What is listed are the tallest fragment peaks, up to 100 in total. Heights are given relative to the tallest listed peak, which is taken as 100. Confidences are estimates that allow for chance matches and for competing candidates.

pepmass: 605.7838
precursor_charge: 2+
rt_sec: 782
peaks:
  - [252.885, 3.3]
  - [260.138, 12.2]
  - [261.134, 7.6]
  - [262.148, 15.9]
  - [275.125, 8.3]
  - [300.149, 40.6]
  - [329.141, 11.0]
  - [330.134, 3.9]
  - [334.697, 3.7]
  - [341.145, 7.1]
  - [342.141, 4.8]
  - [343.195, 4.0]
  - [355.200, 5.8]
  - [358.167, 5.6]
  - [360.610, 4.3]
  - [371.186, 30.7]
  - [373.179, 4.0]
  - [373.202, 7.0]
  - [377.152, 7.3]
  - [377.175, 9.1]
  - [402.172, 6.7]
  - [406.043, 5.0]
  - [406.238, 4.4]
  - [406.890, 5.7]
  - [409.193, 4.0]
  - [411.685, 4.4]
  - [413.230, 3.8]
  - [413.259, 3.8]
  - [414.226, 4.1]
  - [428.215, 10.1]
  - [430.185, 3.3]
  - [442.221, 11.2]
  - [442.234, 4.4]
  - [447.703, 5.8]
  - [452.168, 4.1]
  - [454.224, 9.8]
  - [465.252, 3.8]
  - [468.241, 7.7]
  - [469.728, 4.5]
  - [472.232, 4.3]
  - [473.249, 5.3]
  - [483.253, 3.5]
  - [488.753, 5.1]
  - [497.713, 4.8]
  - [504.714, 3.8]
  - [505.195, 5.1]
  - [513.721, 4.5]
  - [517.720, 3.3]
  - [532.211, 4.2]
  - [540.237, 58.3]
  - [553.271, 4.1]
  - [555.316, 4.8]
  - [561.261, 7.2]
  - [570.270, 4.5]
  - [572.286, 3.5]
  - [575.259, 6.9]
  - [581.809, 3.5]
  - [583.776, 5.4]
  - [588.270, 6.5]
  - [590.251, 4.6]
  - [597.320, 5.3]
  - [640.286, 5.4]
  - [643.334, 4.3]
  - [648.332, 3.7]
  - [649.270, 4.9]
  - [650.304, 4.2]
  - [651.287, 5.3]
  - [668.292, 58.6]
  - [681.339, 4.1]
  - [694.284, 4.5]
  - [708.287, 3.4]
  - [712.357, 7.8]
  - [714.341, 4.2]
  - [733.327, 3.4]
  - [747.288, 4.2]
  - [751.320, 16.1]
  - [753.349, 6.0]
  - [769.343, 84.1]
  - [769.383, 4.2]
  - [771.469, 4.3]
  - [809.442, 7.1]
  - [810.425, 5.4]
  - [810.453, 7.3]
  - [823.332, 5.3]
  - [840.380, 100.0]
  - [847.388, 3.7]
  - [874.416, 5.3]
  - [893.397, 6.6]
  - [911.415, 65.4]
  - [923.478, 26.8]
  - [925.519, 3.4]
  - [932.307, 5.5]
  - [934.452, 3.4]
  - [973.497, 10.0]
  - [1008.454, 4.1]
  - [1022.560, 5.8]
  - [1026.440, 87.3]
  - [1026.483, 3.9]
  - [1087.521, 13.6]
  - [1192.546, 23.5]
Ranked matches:
1. ALDAATQYDSR	99%
Chemical formula: C50H79N15O20; Calculated monoisotopic mass: 1209.5626 Da; Mass error: -7.9 ppm; Bond coverage: 9 of 10; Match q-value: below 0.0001; Residues the ladder does not order: S10-R11
Annotated peaks:
- y2+, 262.148
- y3+, 377.175
- y4+, 540.237
- y5+, 668.292
- y6+, 769.343
- y7+, 840.380
- y8+, 911.415
- y9+, 1026.440
- y9++, 513.721
- y10++, 570.270
- b3+, 300.149
- b4+, 371.186
- b5+, 442.234
- y6-H2O+, 751.320
- y7-H2O++, 411.685
- y8-H2O+, 893.397
- y8-NH3++, 447.703
- y9-H2O++, 504.714
- y10-H2O++, 561.261
- a4+, 343.195

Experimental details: Cleavage enzyme: trypsin.